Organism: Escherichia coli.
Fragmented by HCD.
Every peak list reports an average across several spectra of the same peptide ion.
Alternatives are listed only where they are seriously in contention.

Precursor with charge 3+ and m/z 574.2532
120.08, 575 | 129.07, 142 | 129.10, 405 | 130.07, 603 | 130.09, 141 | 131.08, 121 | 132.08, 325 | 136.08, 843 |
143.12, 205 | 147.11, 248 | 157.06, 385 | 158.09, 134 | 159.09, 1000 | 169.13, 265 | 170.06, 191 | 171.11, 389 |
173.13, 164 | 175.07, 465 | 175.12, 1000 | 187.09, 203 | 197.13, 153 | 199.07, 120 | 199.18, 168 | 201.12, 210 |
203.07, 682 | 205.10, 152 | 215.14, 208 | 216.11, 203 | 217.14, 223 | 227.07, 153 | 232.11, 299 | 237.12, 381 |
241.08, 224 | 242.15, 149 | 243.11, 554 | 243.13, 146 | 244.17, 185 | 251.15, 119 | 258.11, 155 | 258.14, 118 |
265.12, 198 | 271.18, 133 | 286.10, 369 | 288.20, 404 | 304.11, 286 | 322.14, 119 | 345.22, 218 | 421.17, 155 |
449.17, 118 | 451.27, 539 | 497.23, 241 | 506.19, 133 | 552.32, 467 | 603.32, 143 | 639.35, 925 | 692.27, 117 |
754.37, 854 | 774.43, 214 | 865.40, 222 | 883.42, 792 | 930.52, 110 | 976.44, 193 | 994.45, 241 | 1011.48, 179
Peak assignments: 175.12 y1, 288.20 y2, 451.27 y3, 552.32 y4, 639.35 y5, 754.37 y6, 883.42 y7, 1011.48 y8, 203.07 b2, 304.11 b3, 158.09 y1-NH3, 271.18 y2-NH3, 865.40 y7-H2O, 994.45 y8-NH3, 497.23 y8-H2O++, 286.10 b3-H2O, 449.17 b4-H2O, 506.19 b5-H2O, 692.27 b6-H2O, 175.07 a2, 237.12 int TY-CO, 258.11 int QE, 265.12 int TY, 322.14 int TYG, 136.08 Y immonium, 159.09 W immonium
Best candidate: SDTYGWQEDSTYIR
Assignment confidence: 99%
Alternative assignments: none found
Protein: Aconitate hydratase A (acnA, P25516)
Residues: 628-641
Species: Escherichia coli